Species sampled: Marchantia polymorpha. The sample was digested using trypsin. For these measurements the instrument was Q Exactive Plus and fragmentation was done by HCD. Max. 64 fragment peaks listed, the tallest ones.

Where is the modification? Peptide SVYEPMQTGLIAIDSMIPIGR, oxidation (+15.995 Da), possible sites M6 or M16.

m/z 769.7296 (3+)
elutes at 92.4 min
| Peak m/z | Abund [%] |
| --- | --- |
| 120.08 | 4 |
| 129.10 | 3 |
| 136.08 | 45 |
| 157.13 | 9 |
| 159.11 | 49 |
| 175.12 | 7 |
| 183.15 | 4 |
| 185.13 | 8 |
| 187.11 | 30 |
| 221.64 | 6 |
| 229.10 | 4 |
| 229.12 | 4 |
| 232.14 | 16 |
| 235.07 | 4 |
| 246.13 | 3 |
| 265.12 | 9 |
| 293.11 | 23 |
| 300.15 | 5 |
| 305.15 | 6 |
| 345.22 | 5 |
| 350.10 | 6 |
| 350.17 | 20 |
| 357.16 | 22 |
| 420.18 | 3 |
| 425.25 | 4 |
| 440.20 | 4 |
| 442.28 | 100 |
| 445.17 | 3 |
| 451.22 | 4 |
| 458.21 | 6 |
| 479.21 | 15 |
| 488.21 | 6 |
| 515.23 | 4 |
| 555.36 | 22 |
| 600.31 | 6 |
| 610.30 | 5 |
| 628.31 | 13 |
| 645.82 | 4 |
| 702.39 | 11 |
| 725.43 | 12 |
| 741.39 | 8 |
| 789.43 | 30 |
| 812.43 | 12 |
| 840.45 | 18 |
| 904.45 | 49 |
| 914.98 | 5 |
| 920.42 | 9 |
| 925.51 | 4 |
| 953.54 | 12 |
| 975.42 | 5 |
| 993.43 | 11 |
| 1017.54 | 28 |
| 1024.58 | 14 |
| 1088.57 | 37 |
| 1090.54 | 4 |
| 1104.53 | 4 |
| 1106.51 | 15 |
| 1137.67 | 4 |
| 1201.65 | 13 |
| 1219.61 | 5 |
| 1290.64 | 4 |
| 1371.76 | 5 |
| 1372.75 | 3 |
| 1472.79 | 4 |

M16 is the site: SVYEPMQTGLIAIDSM[+15.9949]IPIGR. y7 at 789.43, y8 at 904.45 and y10 at 1088.57: consistent with M16, not with M6.

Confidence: confident, 99%
Interpreted peaks: 136.08: immonium Y, 157.13: internal-IA-CO, 159.11: a2, 175.12: y1, 185.13: internal-IA, 187.11: b2, 221.64: y4^2+, 229.10: internal-PM, 229.12: internal-ID, 232.14: y2, 235.07: internal-SM[+15.9949], 265.12: internal-YE-CO, 293.11: internal-YE, 300.15: internal-AID, 345.22: y3, 350.17: b3, 357.16: internal-PMQ, 425.25: y4-NH3, 442.28: y4, 451.22: a4, 458.21: internal-PMQT, 479.21: b4, 515.23: internal-PMQTG, 555.36: y5, 628.31: internal-PMQTGL, 702.39: y6, 725.43: y7-CH4SO, 789.43: y7, 840.45: y8-CH4SO, 904.45: y8, 914.98: y17^2+, 953.54: y9-CH4SO, 975.42: b9-H2O, 993.43: b9, 1017.54: y9, 1024.58: y10-CH4SO, 1088.57: y10, 1106.51: b10, 1201.65: y11, 1219.61: b11, 1290.64: b12, 1371.76: y13